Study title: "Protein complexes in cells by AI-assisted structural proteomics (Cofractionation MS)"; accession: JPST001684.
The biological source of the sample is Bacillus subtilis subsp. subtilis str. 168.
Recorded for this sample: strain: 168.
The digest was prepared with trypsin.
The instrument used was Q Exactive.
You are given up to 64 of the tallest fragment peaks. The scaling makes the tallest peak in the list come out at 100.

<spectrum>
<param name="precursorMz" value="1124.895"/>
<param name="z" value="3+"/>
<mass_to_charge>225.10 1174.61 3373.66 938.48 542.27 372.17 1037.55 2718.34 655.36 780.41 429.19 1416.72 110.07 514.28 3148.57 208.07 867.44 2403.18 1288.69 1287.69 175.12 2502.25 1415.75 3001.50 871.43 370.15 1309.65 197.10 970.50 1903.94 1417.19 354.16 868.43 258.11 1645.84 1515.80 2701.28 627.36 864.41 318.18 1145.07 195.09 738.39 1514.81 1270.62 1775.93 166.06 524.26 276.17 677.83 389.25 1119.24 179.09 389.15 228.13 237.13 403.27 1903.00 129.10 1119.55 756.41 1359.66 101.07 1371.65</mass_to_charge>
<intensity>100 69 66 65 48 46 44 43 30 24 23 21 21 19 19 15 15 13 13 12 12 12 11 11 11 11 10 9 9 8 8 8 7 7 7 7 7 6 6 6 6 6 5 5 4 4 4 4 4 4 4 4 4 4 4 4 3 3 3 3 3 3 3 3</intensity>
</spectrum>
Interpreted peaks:
mz,ion
225.10,b2
1174.61,y10
938.48,y8
542.27,b5
372.17,b3
1037.55,y9
2718.34,y24
655.36,b6
780.41,y6
429.19,b4
110.07,imm. H
514.28,a5
3148.57,y28
867.44,y7
2403.18,y21
1288.69,y11 M+1
1287.69,y11
175.12,y1
2502.25,y22
1415.75,y12
3001.50,y27
871.43,b8
197.10,a2
970.50,b9
354.16,b3-H2O
258.11,int(QE)
1645.84,y14
2701.28,y24-NH3
627.36,a6
864.41,b16²⁺
318.18,int(FGL)
738.39,b7-H2O
1514.81,y13
1270.62,b12
524.26,b5-H2O
276.17,y2
677.83,b13-NH3²⁺
389.25,y3
389.15,int(QEM)
228.13,int(VQ)
237.13,int(HV)
756.41,b7
1359.66,y24²⁺
101.07,imm. Q
1371.65,b13
Proposed sequence: SHFGLITDVDNATVQEMVQLHVASPYMLTR
Match confidence: 99%
Other contenders: nothing close
Mods: none
Elemental formula: C148H234N40O46S2
Monoisotopic mass: 3371.6642 Da
Intensity explained: 80%
Backbone bonds with an ion: 22 of 29
Protein: Uncharacterized oxidoreductase YmfI (ymfI, O31767)
Residues: 89-118
Order not fixed by the main ion series: S1-H2, D10-A12, V14-E16, P25-M27